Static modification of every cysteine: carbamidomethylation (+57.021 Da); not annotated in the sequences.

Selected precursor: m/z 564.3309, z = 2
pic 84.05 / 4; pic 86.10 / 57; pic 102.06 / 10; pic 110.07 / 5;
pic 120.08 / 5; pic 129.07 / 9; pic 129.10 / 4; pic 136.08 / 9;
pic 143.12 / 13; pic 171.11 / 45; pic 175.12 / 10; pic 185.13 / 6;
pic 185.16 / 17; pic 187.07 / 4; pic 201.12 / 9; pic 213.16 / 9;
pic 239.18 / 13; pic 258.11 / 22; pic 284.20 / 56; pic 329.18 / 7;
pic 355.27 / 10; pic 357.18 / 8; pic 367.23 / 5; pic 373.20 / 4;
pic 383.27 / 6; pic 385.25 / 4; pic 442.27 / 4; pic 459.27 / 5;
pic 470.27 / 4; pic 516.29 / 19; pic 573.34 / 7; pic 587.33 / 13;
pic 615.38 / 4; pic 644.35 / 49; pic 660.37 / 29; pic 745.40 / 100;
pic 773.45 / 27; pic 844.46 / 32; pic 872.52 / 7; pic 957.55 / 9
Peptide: VALVTGAGGGIGR - 99%
Chemical formula: C48H86N16O15 | Theoretical neutral mass: 1126.6459 Da | Matched intensity: 73% | Backbone bonds with an ion: 8 of 12 | Observed mass: 1126.647 Da
Fragment ions: [(745.40, "y9"), (86.10, "imm L/I"), (284.20, "b3"), (644.35, "y8"), (171.11, "b2"), (844.46, "y10"), (516.29, "y6"), (185.16, "int(LV-CO)"), (143.12, "a2"), (587.33, "y7"), (175.12, "y1"), (355.27, "a4"), (957.55, "y11"), (201.12, "int(VT)"), (213.16, "int(LV)"), (329.18, "int(VTGA)"), (185.13, "int(AL)"), (383.27, "b4"), (459.27, "y5"), (385.25, "int(ALVT)"), (470.27, "y11-H2O^2"), (373.20, "y9^2")]
Probable second peptide in the scan: AGEVISAEVVR (2+, m/z 565.31): b2 129.07, b3 258.11, b4 357.18, y5 573.34, y6 660.37, y7 773.45, y8 872.52

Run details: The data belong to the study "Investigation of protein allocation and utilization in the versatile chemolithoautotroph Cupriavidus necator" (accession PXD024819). The sample was prepared from Cupriavidus necator H16. Enzymatic digestion was performed using trypsin. Tandem mass spectra were obtained on Q Exactive HF by means of HCD fragmentation.